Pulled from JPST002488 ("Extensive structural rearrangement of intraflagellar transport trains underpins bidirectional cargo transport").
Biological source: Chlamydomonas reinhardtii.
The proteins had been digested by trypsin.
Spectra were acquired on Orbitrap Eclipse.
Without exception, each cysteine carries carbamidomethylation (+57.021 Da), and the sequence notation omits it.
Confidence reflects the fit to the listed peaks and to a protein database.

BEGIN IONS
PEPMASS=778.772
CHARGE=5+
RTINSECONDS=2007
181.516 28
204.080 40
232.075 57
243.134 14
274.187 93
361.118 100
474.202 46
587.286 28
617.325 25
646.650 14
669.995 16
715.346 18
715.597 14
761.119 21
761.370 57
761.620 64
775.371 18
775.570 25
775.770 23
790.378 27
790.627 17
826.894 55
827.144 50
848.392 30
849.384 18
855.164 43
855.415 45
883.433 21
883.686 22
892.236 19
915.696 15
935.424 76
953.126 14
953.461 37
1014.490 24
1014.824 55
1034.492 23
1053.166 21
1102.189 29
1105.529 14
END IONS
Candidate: CAELLFDPSPLGHEKGEGIHTMLHDAVSACDIDVR, good
Modified residues: only the fixed ones
Elemental formula: C166H261N47O55S3
Share of listed intensity explained: 53%
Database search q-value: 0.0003
Protein match: Actin-related protein (ACT2, O24426)
Position in protein: 261-295
Species: Chlamydomonas reinhardtii
Peak identities: b3 361.118 | y2 274.187 | y8 935.424 | b2 232.075 | b28^3 1014.824 | b4 474.202 | a2 204.080 | y26^3 13C 953.461 | y7 848.392 | b5 587.286 | y5 617.325 | y28^3 1014.490 | y9 1034.492 | b7 849.384 | y21^3 775.371 | int(EL) 243.134 | y26^3 953.126 | y10 1105.529